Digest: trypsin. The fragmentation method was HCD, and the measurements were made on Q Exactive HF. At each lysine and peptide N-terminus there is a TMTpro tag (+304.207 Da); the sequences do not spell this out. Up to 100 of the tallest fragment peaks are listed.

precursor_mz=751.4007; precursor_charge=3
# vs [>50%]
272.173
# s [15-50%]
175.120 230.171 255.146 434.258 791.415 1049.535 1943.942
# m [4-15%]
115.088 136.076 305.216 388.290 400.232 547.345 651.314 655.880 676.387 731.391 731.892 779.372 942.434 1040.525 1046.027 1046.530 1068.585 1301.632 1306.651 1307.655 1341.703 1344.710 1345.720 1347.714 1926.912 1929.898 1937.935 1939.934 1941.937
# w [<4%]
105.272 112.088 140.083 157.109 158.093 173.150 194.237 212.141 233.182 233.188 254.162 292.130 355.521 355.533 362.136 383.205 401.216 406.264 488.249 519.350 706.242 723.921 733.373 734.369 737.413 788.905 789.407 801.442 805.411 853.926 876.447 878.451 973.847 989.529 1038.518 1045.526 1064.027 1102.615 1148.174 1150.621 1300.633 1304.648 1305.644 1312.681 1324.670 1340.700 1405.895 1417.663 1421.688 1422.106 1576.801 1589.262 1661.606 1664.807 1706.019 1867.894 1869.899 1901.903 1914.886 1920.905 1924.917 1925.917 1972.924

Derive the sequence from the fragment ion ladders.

The precursor at m/z 751.4007 with charge 3+ has a neutral mass of 2251.180 Da.

y series, read from the C-terminus, starting from water plus a proton (19.018):
y1 175.120: +156.102 = R
y2 272.173: +97.053 = P
y3 401.216: +129.043 = E
y4 488.249: +87.033 = S
y5 651.314: +163.065 = Y
y6 779.372: +128.058 = Q
y7 942.434: +163.062 = Y
y? 1576.801: +634.367 = an unassigned stretch
From the last y ion to the whole peptide (MH+): 675.39 = an unassigned stretch

b ladder from the N-terminus, baseline proton = 1.007:
b1 434.258: +433.251 = E with the terminal +304.21
b2 547.345: +113.087 = L/I
b3 676.387: +129.042 = E
b4 791.415: +115.028 = D
b5 878.451: +87.036 = S

The complement of y 942.434 lies 432.31 from b 878.451: K(+304.21)

Matched to ELEDSKYQYSEPR, 2251.162 Da calc. Telling L from I takes more than these masses.

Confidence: 99%
Fragment assignments: imm(R-NH3) at 112.088; imm(Y) at 136.076; y1-H2O at 157.109; y1-NH3 at 158.093; y1 at 175.120; y2-H2O at 254.162; y2-NH3 at 255.146; y2 at 272.173; internal YQ at 292.130; cleaved tag at 305.216; y3-H2O at 383.205; y3 at 401.216; a1 at 406.264; b1 at 434.258; y4 at 488.249; a2 at 519.350; b2 at 547.345; y5 at 651.314; b6++ at 655.880; b3 at 676.387; y9++ at 731.391; y9++ iso1 at 731.892; b7++ at 737.413; y6 at 779.372; y10++ at 788.905; y10++ iso1 at 789.407; b4 at 791.415; b8++ at 801.442; b5 at 878.451; y7 at 942.434; y10 at 1576.801